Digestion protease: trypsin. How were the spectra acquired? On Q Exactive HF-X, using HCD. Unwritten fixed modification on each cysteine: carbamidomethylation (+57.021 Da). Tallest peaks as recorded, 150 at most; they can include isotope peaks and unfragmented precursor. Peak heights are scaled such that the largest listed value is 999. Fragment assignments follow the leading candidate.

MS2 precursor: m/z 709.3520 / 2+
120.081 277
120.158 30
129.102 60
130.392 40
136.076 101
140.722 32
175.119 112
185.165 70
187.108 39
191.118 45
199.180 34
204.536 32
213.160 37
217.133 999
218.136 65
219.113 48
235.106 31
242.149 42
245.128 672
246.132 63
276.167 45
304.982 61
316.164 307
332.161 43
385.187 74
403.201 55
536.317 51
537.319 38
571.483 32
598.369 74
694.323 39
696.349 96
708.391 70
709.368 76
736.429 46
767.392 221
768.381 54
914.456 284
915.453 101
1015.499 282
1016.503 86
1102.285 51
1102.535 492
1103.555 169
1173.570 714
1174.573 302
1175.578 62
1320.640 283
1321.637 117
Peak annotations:
m/z 217.13: a2
m/z 1173.57: y10
m/z 245.13: b2
m/z 1102.54: y9
m/z 316.16: b3
m/z 1174.57: y10 isotope
m/z 914.46: y7
m/z 1320.64: y11
m/z 1015.50: y8
m/z 120.08: immonium F
m/z 767.39: y6
m/z 1321.64: y11 isotope
m/z 175.12: y1
m/z 915.45: y7 isotope
m/z 696.35: y5
m/z 1016.50: y8 isotope
m/z 385.19: b4-H2O
m/z 218.14: a2 isotope
m/z 246.13: b2 isotope
m/z 1175.58: y10 2nd isotope
m/z 403.20: b4
m/z 536.32: y4
m/z 219.11: internal-FA
m/z 191.12: internal-FA-CO
m/z 276.17: y2
Peptide: PFASTFACFLTR (99%)
Mods: only the fixed ones
Monoisotopic mass: 1416.6860 Da
Precursor error: +2.4 ppm
Bonds covered: 10 of 11
Precursor neutral mass: 1416.689 Da
Residues whose order the peaks leave open: F9-L10